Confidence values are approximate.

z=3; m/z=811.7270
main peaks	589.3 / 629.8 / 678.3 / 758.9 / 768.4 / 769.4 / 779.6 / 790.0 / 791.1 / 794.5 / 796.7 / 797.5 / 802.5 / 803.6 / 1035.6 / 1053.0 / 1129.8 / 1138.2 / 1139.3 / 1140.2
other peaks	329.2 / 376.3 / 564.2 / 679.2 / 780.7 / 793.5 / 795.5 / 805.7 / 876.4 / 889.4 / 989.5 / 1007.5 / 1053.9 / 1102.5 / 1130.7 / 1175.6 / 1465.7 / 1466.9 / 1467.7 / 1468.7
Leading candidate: [TMT6plex]-GGGYNPLTGEGGGTC[Nethylmaleimide]SWRPGR, probability 90%
Modified residues: a TMT 6/10/11-plex tag on the N-terminus and N-ethylmaleimide on C15; Formula: C101[13C]4H158N31[15N]O33S; Calculated mass: 2432.1494 Da; Precursor mass error: +4.0 ppm; Backbone bonds with an ion: 6 of 20; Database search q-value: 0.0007; From protein: Selenoprotein S (Selenos, Q9BCZ4); Observed mass: 2432.159 Da; Residues whose order the peaks leave open: G1-Y4, P6-T8, G9-E10, G11-R18, P19-G20
Assigned peaks:
ion	m/z
y3	329.2
y11 2+	629.8
b4	564.2
b5	678.3
b8	989.5
b10	1175.6
b18 2+	1053.0
b20 2+	1129.8
parent-H2O 3+	805.7
b5 iso1	679.2

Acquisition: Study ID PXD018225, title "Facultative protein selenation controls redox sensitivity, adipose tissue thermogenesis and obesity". The biological source of the sample is Mus musculus. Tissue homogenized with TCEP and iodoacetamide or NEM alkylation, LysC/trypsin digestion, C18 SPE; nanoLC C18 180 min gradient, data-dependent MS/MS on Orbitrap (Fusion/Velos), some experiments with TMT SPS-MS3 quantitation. The enzyme used for digestion was trypsin. Setup: LTQ Orbitrap Velos, CID. Fragments were measured at unit resolution, so match them within 0.5 m/z.